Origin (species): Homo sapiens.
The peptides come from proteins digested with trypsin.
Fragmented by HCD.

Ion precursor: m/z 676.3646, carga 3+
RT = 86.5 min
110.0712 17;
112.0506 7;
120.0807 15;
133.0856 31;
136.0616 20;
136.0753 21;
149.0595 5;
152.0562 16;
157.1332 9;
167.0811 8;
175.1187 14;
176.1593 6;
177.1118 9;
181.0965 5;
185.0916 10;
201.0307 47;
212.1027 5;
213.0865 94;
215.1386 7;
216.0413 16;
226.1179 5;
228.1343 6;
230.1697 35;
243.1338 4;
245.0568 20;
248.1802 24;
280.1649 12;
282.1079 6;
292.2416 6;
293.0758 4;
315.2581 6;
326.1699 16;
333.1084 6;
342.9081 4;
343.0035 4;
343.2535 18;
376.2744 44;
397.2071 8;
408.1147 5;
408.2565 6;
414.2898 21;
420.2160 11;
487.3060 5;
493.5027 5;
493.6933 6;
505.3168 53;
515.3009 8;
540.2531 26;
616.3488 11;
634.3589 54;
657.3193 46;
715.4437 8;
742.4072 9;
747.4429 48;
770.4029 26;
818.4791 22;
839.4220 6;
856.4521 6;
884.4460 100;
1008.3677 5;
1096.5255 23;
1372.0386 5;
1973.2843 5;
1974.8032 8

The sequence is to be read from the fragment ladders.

Precursor at m/z 676.3646 and 3+, hence neutral mass 2026.072 Da.

y ladder, starting at 19.018 for water plus a proton, read from the C-terminus:
y1 376.2744: +357.2566 = K(+229.16)
y2 505.3168: +129.0424 = E
y3 634.3589: +129.0421 = E
y4 747.4429: +113.0840 = L/I
y5 818.4791: +71.0362 = A
The gap from the last y ion to the whole peptide (MH+) is 1208.60, which corresponds to a gap, left open

Beginning at a proton (1.007), read the b ions from the N-terminus:
b1 343.2535: +342.2462 = L/I with the terminal +229.16
b2 414.2898: +71.0363 = A
b3 657.3193: +243.0295 = Y(+79.97)
b4 770.4029: +113.0836 = L/I
b5 884.4460: +114.0431 = N
b7 1096.5255: +212.0795 = possibly D + P

Joining the ladders at b 1096.5255 and y 818.4791: 113.08 = L/I

Reading, N- to C-terminus: (+229.16)-LAY(+79.97)LN<212.0795>LALEEK(+229.16) (unresolved stretches are given as masses). L = Leu or Ile.

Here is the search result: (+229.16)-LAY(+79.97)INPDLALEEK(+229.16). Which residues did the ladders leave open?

212.0795: PD, 212.080 by calculation
The peptide's calculated mass is 2026.079 Da.

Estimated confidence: 0.99
Annotation: 376.27 y1+, 505.32 y2+, 634.36 y3+, 747.44 y4+, 818.48 y5+, 343.25 b1+, 414.29 b2+, 657.32 b3+, 770.40 b4+, 884.45 b5+, 1096.53 b7+, 487.31 y2-H2O+, 616.35 y3-H2O+, 315.26 a1+, 742.41 a4+, 856.45 a5+, 185.09 PD-CO internal, 212.10 NP internal, 213.09 PD internal, 215.14 LE-CO internal, 228.13 IN internal, 243.13 LE internal, 326.17 PDL internal, 397.21 PDLA internal, 136.08 imm(Y), 216.04 imm(Y(ph)), 230.17 intact tag